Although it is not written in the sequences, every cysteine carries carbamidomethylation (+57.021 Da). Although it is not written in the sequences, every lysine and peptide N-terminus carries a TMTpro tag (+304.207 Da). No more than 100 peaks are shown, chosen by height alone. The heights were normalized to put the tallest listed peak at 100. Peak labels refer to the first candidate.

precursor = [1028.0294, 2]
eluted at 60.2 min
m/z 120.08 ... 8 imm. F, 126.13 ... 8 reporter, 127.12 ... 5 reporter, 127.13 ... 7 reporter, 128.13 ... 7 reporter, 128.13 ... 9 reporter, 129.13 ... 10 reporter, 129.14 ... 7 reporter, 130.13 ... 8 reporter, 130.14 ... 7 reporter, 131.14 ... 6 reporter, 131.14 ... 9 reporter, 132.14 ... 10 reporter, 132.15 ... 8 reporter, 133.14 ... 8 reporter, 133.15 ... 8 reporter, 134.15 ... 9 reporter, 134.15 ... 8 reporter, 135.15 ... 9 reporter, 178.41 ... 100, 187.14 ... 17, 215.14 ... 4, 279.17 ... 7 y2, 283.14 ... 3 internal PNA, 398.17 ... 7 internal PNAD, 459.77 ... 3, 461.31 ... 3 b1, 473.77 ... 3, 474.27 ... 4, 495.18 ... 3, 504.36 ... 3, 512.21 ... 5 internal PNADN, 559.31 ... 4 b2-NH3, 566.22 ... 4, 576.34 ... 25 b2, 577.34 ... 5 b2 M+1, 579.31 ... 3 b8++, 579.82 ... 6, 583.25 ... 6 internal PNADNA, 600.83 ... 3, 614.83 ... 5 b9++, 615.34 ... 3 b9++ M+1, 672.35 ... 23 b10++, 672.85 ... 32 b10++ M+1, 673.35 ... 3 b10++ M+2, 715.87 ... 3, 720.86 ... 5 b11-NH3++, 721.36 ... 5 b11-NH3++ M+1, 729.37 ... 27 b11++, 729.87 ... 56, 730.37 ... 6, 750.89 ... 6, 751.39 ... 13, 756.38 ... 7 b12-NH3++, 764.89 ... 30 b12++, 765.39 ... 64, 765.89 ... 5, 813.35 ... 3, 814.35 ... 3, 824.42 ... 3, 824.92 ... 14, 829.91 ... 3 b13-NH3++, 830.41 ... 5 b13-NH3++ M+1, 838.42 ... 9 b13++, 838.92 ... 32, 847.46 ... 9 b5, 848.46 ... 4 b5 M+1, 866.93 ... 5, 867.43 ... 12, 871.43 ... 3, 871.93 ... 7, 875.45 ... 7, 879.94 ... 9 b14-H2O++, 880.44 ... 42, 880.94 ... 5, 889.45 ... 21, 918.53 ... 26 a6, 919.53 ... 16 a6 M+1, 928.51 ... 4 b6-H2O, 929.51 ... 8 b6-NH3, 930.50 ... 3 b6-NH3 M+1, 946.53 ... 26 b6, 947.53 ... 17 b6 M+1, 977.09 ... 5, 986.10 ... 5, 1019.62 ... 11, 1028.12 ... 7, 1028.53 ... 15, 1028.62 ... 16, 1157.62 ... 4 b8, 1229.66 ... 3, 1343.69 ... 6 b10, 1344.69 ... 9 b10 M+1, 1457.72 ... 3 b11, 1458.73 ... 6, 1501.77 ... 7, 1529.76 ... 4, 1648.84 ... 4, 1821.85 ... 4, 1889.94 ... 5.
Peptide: RDPSSVPNADNAFTLF (99%)
Mods: only the fixed ones
Formula: C85[13C]7H140N22[15N]2O29
Monoisotopic mass: 2054.0394 Da
Intensity explained: 48%
Cleavages seen: 11 of 15
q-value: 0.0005
Source protein: Conserved oligomeric Golgi complex subunit 3 (COG3, Q96JB2)
Species: Homo sapiens
Precursor neutral mass: 2054.044 Da
Order not shown by the fragments: P3-S5, P7-N8, L15-F16

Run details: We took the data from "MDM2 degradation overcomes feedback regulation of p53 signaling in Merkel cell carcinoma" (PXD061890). Sampled organism(s): Homo sapiens. enzyme=trypsin. Which instrument and fragmentation? Orbitrap Fusion Lumos and HCD.